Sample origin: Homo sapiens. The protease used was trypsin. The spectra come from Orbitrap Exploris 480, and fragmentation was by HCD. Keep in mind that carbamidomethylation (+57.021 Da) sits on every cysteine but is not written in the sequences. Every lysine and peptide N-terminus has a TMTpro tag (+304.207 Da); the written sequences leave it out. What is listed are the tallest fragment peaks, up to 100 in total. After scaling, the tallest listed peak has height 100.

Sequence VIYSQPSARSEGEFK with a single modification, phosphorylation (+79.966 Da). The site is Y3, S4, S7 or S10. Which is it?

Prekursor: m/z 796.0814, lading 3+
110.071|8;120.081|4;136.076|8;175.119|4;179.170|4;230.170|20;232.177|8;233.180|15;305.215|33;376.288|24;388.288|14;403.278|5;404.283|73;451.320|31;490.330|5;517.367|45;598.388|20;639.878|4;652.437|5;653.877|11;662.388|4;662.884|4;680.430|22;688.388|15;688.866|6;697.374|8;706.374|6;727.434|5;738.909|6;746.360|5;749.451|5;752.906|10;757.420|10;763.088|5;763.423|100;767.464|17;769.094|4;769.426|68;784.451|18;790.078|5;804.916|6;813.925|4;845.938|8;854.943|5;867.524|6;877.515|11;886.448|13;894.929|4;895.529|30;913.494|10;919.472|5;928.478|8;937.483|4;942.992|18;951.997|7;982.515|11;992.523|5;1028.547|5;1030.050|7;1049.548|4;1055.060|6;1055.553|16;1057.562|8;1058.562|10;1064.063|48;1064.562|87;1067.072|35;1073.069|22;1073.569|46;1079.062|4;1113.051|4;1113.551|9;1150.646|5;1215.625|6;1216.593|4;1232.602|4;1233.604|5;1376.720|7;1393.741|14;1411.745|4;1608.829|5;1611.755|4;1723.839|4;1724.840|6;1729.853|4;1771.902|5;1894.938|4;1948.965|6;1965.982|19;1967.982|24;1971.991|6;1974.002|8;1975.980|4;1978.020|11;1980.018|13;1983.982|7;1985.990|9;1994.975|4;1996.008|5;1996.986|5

The peptide is VIYSQPSARS[Phospho]EGEFK; the site is S10. b9^2 at 653.877 and b8 at 1150.646: consistent with S10, not with S7. S10 accounts for b9^2 at 653.877, b4 at 767.464 and b5 at 895.529, which S4 cannot do. Ion(s) b3 at 680.430, b4 at 767.464 and b5 at 895.529: match for S10, no match for Y3.

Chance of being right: 0.99
Peak annotations: Imm-F = 120.081; Imm-Y = 136.076; tag ion = 305.215; a1 = 376.288; b1 = 404.283; y1 = 451.320; b2 = 517.367; y2 = 598.388; a3 = 652.437; b9^2 = 653.877; b3 = 680.430; b10-H3PO4^2 = 688.388; y10-H3PO4^2 = 697.374; y3 = 727.434; y10^2 = 746.360; b4-H2O = 749.451; b11-H3PO4^2 = 752.906; p-H3PO4^3 = 763.423; b4 = 767.464; y4 = 784.451; p-H2O^3 = 790.078; y12-H3PO4^2 = 804.916; b13-H3PO4^2 = 845.938; a5 = 867.524; b5-H2O = 877.515; y13-H3PO4^2 = 886.448; b13^2 = 894.929; b5 = 895.529; y5 = 913.494; b14-H3PO4^2 = 919.472; y14-H3PO4^2 = 942.992; y6-H3PO4 = 982.515; b8 = 1150.646; y10-H3PO4 = 1393.741; y12-H3PO4 = 1608.829; y13-H3PO4 = 1771.902